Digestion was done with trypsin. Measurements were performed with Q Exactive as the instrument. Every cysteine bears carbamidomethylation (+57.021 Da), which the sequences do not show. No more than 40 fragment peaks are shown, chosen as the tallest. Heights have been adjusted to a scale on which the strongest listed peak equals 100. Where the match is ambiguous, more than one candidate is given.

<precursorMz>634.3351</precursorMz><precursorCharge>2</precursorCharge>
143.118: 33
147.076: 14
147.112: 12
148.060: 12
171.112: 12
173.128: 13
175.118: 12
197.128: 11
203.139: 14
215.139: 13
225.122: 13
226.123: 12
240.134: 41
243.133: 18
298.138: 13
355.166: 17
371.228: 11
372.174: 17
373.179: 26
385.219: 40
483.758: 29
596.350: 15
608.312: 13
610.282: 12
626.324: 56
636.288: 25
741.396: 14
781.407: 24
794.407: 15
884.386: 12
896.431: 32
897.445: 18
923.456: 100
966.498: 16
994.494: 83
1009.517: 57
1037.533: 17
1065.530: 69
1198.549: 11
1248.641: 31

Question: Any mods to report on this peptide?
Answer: No modifications to list.

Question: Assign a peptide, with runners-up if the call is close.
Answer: RVEPGSPAEAAAL
How sure: 99%

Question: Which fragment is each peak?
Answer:
203.14	y2
385.22	b3
626.32	b6
794.41	b8
923.46	b9
994.49	b10
1065.53	b11
608.31	b6-H2O
966.50	a10
1037.53	a11
298.14	int PAE

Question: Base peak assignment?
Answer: The peak at m/z 923.456 comes from b9, that is, the first 9 residues (RVEPGSPAE), charge 1+.